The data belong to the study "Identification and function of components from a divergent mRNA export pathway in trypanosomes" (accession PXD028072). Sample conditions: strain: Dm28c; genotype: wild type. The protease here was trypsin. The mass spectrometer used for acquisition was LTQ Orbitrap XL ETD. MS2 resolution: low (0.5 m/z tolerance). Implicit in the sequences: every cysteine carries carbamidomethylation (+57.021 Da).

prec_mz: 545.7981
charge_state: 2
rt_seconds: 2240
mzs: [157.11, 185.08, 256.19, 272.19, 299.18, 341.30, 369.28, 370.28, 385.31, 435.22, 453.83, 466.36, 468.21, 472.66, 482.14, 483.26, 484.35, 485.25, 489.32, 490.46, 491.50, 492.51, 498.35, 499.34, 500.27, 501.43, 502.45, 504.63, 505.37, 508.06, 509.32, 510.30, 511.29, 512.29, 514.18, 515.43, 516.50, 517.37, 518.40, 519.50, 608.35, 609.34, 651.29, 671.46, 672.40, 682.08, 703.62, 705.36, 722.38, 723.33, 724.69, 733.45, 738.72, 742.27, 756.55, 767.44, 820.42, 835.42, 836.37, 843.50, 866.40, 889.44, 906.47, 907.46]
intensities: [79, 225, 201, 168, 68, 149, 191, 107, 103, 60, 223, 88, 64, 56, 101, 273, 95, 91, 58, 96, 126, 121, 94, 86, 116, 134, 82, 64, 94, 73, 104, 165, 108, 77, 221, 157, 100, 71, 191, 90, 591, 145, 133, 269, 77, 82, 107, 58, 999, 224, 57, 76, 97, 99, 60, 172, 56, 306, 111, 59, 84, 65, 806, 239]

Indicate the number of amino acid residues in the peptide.
The peptide is 10 residues long.

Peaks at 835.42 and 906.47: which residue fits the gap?
The separation is 71.05, consistent with alanine (A) at residue mass 71.04.

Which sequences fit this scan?
AIAINPNYSK [99%]

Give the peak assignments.
y6 (722.38); y8 (906.47); y5 (608.35); y7 (835.42); b5 (483.26); y8 13C (907.46); b2 (185.08); y6 13C (723.33); y8^2+ (453.83); b3 (256.19); b4 (369.28); y9^2+ (510.30); a4 (341.30); y5 13C (609.34); y7 13C (836.37); y4 (511.29); b5 13C (484.35); b5-NH3 (466.36); a2 (157.11); y8-NH3 (889.44); y6-NH3 (705.36)

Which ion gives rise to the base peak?
The m/z 722.38 peak is y6, meaning the last 6 residues (NPNYSK), charge 1+.

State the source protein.
Small glutamine-rich tetratricopeptide repeat protein (TCDM_02157, V5BX66), residues 199 to 208.